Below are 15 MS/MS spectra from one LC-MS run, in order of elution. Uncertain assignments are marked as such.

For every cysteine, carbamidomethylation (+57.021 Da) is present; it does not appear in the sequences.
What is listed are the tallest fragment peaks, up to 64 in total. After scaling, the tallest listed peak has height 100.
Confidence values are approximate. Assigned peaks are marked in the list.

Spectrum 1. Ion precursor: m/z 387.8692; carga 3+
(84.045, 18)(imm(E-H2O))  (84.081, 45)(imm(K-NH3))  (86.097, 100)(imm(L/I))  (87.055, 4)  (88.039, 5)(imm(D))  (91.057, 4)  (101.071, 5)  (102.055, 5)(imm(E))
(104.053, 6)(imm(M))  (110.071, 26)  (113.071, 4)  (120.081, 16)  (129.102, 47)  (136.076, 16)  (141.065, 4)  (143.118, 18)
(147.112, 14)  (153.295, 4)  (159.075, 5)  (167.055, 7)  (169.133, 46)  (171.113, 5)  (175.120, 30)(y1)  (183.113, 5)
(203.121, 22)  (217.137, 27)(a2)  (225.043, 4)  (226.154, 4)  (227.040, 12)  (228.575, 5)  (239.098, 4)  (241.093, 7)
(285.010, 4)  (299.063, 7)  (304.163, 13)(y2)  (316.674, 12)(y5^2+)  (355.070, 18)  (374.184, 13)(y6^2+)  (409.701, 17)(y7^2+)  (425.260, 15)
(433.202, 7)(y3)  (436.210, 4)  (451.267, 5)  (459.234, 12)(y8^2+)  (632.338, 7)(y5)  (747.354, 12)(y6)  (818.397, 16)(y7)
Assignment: LMVADAKEER
Estimated confidence: 99%
Other possibilities: -
Modified residues: none; Stretches of unproven order: L1-M2, A6-K7

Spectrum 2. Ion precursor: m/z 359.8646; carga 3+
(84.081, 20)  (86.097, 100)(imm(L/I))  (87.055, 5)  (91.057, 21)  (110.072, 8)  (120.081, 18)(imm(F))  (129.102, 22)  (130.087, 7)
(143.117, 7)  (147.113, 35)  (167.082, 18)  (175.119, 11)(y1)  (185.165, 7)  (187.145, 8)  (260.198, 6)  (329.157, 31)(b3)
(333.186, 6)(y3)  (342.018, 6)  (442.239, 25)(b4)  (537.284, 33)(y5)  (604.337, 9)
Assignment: RGDIVGFTGR
Estimated confidence: 99%
Other possibilities: -
Modified residues: none; Stretches of unproven order: R1-D3, G6-F7, T8-G9

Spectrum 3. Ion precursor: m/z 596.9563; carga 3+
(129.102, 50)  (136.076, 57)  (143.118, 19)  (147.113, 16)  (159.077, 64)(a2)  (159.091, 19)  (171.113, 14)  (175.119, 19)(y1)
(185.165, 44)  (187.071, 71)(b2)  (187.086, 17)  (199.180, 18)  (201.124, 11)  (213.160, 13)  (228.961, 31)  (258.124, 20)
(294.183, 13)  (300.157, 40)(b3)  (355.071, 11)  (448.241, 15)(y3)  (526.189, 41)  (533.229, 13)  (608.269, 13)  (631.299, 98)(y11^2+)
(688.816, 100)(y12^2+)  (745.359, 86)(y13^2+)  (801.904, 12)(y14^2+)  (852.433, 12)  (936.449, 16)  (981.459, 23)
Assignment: DALIDARPSSAEDCIR
Estimated confidence: 90%
Other possibilities: -
Modified residues: only the fixed ones; Stretches of unproven order: D1-A2, A6-D13, C14-I15

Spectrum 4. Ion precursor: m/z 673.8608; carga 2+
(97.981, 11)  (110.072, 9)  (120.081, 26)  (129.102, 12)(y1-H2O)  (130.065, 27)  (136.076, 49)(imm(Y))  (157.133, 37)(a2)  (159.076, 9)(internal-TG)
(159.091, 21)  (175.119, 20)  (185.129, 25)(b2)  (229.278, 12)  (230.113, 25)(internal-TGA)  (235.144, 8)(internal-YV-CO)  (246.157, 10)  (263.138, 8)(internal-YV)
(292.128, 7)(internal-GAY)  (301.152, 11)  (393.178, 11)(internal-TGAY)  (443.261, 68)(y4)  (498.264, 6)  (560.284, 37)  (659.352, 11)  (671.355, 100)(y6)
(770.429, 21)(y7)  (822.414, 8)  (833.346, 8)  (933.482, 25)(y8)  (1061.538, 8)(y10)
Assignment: ALTGAYVPMPAQK
Estimated confidence: 99%
Other possibilities: -
Modified residues: none; Stretches of unproven order: A1-L2, G4-A5, P8-M9, P10-K13

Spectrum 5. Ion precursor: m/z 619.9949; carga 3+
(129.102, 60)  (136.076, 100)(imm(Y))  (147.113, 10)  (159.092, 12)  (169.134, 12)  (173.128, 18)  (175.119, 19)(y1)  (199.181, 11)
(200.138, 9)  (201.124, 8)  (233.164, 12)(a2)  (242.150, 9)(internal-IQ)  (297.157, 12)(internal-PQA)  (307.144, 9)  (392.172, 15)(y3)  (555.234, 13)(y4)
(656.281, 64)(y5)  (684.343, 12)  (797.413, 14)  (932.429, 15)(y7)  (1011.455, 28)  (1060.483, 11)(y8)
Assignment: IFKPQAIQYITYGCR
Estimated confidence: 90%
Other possibilities: -
Modified residues: only the fixed ones; Stretches of unproven order: I1-I7, Y9-I10, G13-C14

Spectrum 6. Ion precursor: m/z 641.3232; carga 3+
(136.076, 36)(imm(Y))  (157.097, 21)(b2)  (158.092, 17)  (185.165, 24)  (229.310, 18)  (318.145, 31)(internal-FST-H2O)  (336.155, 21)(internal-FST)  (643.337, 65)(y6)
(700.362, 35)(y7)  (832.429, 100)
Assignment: GVEYFSTPVELGPNGVEK
Estimated confidence: 60%
Other possibilities: -

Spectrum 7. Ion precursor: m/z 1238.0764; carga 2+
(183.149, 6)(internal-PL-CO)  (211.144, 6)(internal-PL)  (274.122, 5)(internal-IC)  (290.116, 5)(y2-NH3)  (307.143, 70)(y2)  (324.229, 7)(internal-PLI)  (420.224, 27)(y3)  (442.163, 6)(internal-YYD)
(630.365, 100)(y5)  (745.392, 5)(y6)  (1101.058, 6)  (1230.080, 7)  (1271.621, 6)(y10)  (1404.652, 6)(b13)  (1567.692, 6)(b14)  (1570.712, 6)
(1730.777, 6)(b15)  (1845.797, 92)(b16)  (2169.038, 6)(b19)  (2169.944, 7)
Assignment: CDSGIREGSEISIYYDPLICK
Estimated confidence: 90%
Other possibilities: -
Modified residues: only the fixed ones; Stretches of unproven order: C1-I11, S12-I13, P17-L18, C20-K21

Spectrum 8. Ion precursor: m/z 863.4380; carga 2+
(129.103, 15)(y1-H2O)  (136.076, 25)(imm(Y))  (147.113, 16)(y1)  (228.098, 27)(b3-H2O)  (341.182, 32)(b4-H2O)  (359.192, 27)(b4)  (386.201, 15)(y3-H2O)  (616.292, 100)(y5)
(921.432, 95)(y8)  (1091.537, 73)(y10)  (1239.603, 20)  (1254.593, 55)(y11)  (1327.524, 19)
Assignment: ASSLLYGLGFTPDEQK
Estimated confidence: 90%
Other possibilities: -
Modified residues: none; Stretches of unproven order: A1-L4, G7-L8, G9-T11, P12-Q15

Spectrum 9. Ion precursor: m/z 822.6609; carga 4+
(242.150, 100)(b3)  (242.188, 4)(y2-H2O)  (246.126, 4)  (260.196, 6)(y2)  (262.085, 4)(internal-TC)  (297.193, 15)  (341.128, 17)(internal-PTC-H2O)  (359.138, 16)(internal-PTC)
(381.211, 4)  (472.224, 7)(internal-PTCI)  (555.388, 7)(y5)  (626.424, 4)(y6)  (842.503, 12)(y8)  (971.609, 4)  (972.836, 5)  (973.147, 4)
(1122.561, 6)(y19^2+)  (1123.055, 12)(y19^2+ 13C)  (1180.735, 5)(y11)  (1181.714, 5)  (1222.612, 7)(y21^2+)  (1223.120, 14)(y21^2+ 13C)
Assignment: GIAMPTCISIDNCICHYTPLKSEAPVVLK
Estimated confidence: 90%
Other possibilities: -
Modified residues: only the fixed ones; Stretches of unproven order: G1-A3, M4-I8, S9-I10, D11-T18, P19-K21, S22-E23, P25-V27, L28-K29

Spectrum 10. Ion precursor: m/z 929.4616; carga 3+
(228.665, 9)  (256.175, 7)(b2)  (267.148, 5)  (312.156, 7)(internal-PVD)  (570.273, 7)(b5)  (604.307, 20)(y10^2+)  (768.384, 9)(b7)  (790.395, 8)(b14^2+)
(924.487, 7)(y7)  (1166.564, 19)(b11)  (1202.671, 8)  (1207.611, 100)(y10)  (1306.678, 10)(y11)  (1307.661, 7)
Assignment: RVPGCPTPVDSWQVPGEWYVSTLR
Estimated confidence: 90%
Other possibilities: -
Modified residues: only the fixed ones; Stretches of unproven order: R1-V2, P3-C5, P6-T7, P8-S11, W12-Q13, P15-E17, W18-R24

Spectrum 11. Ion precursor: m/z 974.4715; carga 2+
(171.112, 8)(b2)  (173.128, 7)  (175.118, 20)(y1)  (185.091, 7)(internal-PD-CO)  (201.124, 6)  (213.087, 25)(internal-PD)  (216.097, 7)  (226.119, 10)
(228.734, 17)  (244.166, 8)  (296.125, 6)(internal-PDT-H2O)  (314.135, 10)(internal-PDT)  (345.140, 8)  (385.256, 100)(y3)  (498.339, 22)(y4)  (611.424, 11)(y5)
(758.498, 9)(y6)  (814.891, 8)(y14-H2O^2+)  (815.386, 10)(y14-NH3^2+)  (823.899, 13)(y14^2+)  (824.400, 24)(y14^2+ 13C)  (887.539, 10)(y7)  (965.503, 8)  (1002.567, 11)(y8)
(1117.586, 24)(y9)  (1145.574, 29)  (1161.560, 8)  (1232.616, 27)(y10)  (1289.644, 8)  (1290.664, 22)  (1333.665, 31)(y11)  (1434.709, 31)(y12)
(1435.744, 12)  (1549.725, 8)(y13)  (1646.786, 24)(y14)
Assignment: LGMPDTTDDDEFLLPIR
Estimated confidence: 99%
Other possibilities: -
Modified residues: none; Stretches of unproven order: L1-G2, P15-I16

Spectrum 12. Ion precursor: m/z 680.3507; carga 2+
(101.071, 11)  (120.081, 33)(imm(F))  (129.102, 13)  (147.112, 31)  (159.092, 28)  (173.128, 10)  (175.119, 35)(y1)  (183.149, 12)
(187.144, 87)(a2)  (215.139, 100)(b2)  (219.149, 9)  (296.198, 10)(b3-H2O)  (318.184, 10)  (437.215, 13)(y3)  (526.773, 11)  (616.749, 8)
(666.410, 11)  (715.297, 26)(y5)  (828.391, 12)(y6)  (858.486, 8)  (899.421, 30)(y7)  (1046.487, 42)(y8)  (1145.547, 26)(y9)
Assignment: TLVFAIYDFDR
Estimated confidence: 99%
Other possibilities: -
Modified residues: none; Stretches of unproven order: T1-L2, Y7-D8, F9-D10

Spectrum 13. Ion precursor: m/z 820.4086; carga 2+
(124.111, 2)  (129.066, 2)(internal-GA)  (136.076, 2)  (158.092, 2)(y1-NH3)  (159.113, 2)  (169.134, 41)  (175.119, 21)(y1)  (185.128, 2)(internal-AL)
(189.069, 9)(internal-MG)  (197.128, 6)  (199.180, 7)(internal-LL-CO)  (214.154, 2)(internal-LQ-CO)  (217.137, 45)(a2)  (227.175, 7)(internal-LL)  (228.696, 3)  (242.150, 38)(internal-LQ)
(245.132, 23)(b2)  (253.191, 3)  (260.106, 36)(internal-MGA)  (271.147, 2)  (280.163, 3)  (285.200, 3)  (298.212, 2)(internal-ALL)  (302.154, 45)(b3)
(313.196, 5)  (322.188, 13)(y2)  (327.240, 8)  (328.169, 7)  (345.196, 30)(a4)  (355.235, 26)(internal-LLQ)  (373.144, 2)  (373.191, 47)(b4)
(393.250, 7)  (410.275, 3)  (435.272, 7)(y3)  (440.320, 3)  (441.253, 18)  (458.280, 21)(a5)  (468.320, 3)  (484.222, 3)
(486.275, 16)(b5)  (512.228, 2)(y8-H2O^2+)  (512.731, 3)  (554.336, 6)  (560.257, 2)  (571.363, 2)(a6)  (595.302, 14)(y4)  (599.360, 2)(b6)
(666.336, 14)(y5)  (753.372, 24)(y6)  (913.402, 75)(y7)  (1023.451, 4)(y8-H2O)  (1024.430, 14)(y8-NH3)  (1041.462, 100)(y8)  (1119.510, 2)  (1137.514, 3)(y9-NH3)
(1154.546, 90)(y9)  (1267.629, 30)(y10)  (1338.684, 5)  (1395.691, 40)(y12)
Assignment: LMGALLQCSACLFR
Estimated confidence: 99%
Other possibilities: -
Modified residues: only the fixed ones; Stretches of unproven order: L1-M2

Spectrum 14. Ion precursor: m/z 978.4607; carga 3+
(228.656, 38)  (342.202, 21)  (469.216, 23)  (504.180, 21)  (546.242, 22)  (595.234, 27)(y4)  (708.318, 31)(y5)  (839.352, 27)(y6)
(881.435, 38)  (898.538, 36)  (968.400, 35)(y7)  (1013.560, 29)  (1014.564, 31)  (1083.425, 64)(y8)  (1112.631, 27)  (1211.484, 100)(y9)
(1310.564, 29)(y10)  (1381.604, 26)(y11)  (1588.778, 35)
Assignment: VVDTSGIPFHSPAMLAVQDEMIECMR
Estimated confidence: 90%
Other possibilities: -
Modified residues: only the fixed ones; Stretches of unproven order: V1-L15, E23-R26

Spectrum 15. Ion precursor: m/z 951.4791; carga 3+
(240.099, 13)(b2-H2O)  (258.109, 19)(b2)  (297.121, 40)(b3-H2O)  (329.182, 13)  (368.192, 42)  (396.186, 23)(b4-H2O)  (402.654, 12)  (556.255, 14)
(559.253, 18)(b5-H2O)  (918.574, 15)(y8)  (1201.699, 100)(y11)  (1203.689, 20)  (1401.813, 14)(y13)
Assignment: EQGVYVVSACGWDSIPADLGVNFLKK
Estimated confidence: 60%
Other possibilities: -

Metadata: The sample originates from Caenorhabditis elegans. Experimental condition: material: whole animals, neuronal proteins labelled by TurboID; genotype: pan-neuronal pkc-1(A160E) gain of function; pan-neuronal TurboID; time: young adult; extract: streptavidin-enriched proteins, total peptides. Protein cleavage by trypsin. Instrument used: Q Exactive HF. Fragmentation used: HCD.